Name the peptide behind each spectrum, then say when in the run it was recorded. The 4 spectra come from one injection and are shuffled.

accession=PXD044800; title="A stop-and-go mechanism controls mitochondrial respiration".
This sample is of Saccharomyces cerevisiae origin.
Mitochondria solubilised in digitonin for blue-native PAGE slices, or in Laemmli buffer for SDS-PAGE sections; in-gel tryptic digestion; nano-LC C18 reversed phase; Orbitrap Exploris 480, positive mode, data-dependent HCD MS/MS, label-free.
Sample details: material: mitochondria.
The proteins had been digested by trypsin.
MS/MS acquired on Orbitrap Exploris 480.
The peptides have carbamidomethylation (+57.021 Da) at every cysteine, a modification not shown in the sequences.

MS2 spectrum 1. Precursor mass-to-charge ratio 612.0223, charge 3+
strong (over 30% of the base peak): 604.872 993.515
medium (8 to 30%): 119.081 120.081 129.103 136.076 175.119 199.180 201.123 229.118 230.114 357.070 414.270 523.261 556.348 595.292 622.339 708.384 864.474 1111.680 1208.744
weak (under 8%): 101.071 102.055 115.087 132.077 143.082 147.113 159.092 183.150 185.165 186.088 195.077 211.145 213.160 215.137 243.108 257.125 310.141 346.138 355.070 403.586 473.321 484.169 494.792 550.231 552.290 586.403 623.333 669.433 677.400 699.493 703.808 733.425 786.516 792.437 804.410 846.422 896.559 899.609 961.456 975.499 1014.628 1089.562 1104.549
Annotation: 175.119 -> y1; 473.321 -> y4; 586.403 -> y5; 699.493 -> y6; 786.516 -> y7; 899.609 -> y8; 1014.628 -> y9; 1111.680 -> y10; 556.348 -> y10++; 1208.744 -> y11; 604.872 -> y11++; 143.082 -> b2; 257.125 -> b3; 115.087 -> a2; 310.141 -> int(PPD); 101.071 -> Q immonium
Rank 1: AANQGALPPDLSLIVKAR
Confidence in the match: confident
RT: 113.6 min

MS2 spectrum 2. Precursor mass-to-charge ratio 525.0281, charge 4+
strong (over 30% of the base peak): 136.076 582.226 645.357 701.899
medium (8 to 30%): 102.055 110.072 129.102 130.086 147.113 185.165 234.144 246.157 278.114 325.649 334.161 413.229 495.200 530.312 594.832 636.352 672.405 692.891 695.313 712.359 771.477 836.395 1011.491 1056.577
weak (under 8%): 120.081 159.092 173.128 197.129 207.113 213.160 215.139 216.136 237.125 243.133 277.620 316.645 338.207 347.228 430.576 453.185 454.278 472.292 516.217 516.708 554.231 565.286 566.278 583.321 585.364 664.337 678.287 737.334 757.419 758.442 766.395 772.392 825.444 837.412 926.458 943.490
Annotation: 147.113 -> y1; 234.144 -> y2; 347.228 -> y3; 530.312 -> y9++; 594.832 -> y10++; 645.357 -> y11++; 430.576 -> y11+++; 701.899 -> y12++; 758.442 -> y13++; 453.185 -> b4; 582.226 -> b5; 695.313 -> b6; 129.102 -> y1-H2O; 130.086 -> y1-NH3; 216.136 -> y2-H2O; 636.352 -> y11-H2O++; 692.891 -> y12-H2O++; 678.287 -> b6-NH3; 554.231 -> a5; 197.129 -> int(LT-H2O); 215.139 -> int(LT); 243.133 -> int(EL); 102.055 -> E immonium; 110.072 -> H immonium
Rank 1: SNHNELLTEIREKGELSK
Confidence in the match: confident
RT: 84.2 min

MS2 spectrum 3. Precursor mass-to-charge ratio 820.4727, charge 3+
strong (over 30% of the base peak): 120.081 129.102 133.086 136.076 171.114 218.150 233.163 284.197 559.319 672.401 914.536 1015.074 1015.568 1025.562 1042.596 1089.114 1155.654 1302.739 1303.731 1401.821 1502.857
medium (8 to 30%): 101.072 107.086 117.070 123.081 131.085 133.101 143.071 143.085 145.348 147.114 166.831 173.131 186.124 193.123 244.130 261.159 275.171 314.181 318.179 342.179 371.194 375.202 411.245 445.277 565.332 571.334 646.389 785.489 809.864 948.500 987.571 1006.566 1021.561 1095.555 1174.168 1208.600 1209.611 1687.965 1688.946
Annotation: 147.114 -> y1; 218.150 -> y2; 445.277 -> y4; 559.319 -> y5; 672.401 -> y6; 785.489 -> y7; 914.536 -> y8; 1042.596 -> y9; 1155.654 -> y10; 1302.739 -> y11; 1401.821 -> y12; 1502.857 -> y13; 1687.965 -> y15; 1015.074 -> y20++; 171.114 -> b2; 284.197 -> b3; 129.102 -> y1-H2O; 1025.562 -> y9-NH3; 1006.566 -> y20-NH3++; 186.124 -> int(GK); 233.163 -> int(LF-CO); 261.159 -> int(LF); 318.179 -> int(GLF); 342.179 -> int(INN); 371.194 -> int(IQE); 375.202 -> int(GLFG); 101.072 -> Q immonium; 120.081 -> F immonium; 1015.568 -> y20++ iso1; 1303.731 -> y11 iso1
Rank 1: IGLFGGAGVGKTVFIQELINNIAK
Confidence in the match: confident
RT: 154.1 min

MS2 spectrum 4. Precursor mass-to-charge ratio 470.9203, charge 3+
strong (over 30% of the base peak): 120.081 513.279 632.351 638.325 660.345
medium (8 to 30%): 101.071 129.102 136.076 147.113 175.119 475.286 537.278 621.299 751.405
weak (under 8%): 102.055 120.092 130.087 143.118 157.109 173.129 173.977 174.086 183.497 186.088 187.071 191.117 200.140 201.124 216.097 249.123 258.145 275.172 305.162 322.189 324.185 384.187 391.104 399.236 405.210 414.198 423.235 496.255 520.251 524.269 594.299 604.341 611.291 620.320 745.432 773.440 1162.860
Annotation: 175.119 -> y1; 322.189 -> y2; 423.235 -> y3; 537.278 -> y4; 638.325 -> y5; 751.405 -> y6; 399.236 -> b3; 513.279 -> b4; 660.345 -> b5; 157.109 -> y1-H2O; 305.162 -> y2-NH3; 520.251 -> y4-NH3; 620.320 -> y5-H2O; 621.299 -> y5-NH3; 191.117 -> b3-H2O++; 496.255 -> b4-NH3; 632.351 -> a5; 216.097 -> int(TN); 249.123 -> int(TF); 102.055 -> E immonium; 120.081 -> F immonium
Rank 1: RLENFITNTFR
Confidence in the match: confident
RT: 104.6 min